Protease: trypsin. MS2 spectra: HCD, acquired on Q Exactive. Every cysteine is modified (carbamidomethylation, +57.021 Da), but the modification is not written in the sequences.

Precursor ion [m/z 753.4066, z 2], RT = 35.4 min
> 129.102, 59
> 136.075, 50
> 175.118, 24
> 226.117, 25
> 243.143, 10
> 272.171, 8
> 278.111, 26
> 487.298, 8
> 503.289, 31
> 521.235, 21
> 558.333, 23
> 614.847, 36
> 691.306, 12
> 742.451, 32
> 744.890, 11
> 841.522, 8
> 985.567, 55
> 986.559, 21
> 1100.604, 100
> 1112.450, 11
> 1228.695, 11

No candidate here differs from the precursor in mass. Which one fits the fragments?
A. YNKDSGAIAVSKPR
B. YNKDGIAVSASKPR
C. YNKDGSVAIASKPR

Pick C, YNKDGSVAIASKPR. Matches among the b and y ions: 10 for A, 10 for B and 12 for C.

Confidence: confident
Fragment matches:
136.08  Y immonium
175.12  y1
243.14  NK internal
272.17  y2
278.11  b2
487.30  y4
521.24  b4
558.33  y5
614.85  y12++
742.45  y7
744.89  precursor-NH3++
841.52  y8
985.57  y10
1100.60  y11
1228.70  y12